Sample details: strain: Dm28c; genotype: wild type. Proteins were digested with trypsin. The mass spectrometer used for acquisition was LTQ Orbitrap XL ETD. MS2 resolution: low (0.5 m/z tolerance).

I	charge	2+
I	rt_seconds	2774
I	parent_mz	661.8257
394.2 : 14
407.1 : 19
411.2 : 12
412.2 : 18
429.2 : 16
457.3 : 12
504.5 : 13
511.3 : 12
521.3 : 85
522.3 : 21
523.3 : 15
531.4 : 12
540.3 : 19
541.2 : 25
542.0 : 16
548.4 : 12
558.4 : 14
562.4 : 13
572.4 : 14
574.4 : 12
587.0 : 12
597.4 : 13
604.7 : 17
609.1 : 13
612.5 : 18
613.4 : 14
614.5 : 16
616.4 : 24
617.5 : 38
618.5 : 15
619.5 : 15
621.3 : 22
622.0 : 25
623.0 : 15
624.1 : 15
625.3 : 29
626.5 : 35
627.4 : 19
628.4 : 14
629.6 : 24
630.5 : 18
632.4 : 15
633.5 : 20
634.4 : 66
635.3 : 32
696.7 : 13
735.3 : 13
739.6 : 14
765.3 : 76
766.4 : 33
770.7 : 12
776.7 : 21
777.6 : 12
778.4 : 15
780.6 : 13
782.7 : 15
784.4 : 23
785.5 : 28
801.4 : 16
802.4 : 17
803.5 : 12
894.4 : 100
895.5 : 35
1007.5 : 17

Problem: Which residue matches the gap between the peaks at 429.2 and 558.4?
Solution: Gap of 129.2 observed, consistent with residue mass 129.0 for glutamate (E).

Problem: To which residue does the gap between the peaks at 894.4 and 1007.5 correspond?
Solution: They sit 113.1 apart, and that matches leucine or isoleucine (L/I) (residue mass 113.1).

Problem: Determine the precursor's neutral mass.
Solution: The m/z less the proton mass (1.00728), all multiplied by 2, is 1321.637 Da.

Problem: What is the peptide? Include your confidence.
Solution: GSGNLEMINIM[+15.9949]K
Confidence: 0.99

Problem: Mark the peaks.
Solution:
m/z 407.1: y3
m/z 411.2: b5-H2O
m/z 412.2: b5-NH3
m/z 429.2: b5
m/z 521.3: y4
m/z 522.3: y4 iso1
m/z 541.2: b6-NH3
m/z 558.4: b6
m/z 616.4: y5-H2O
m/z 633.5: y11^2
m/z 634.4: y5
m/z 635.3: y5 iso1
m/z 765.3: y6
m/z 766.4: y6 iso1
m/z 784.4: b8-H2O
m/z 802.4: b8
m/z 894.4: y7
m/z 895.5: y7 iso1
m/z 1007.5: y8